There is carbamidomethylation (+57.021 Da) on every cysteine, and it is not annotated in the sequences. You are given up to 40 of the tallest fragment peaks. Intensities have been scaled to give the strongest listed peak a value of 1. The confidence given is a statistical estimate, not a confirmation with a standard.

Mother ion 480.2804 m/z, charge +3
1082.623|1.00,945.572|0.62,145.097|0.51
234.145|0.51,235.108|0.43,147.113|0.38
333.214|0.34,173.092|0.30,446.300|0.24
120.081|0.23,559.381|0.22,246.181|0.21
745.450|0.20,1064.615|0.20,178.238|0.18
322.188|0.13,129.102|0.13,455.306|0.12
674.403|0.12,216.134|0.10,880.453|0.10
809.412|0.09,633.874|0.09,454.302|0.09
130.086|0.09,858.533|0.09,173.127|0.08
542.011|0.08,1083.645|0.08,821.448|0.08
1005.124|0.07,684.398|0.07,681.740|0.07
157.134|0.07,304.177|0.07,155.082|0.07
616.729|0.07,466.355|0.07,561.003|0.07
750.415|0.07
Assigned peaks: 147.113 y1; 234.145 y2; 333.214 y3; 446.300 y4; 559.381 y5; 674.403 y6; 745.450 y7; 858.533 y8; 945.572 y9; 1082.623 y10; 633.874 y12(2+); 684.398 y13(2+); 173.092 b2; 880.453 b9; 129.102 y1-H2O; 130.086 y1-NH3; 1064.615 y10-H2O; 155.082 b2-H2O; 145.097 a2; 216.134 a3; 322.188 internal AIH
Match: ATAIHSLADLLVSK
ID confidence: 99%
Molecular formula: C64H111N17O20 | Theoretical neutral mass: 1437.8191 Da | Precursor mass error: +0.2 ppm | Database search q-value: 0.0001 | Organism: Trichoplusia ni

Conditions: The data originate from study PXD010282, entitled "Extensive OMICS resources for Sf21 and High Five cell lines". The study's record names Spodoptera frugiperda and Trichoplusia ni. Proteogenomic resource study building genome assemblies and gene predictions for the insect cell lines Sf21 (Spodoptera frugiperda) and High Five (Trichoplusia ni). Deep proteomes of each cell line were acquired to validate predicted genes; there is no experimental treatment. Conditions of this sample: strain: High Five; material: cells; extract: tryptic peptides, high pH reversed-phase prefractionated; method: MaxQuant Andromeda peak list, HCD FTMS. Proteolysis was carried out with trypsin. Peaks come from MaxQuant's processed lists, in which most multiply charged fragments are given as 1+.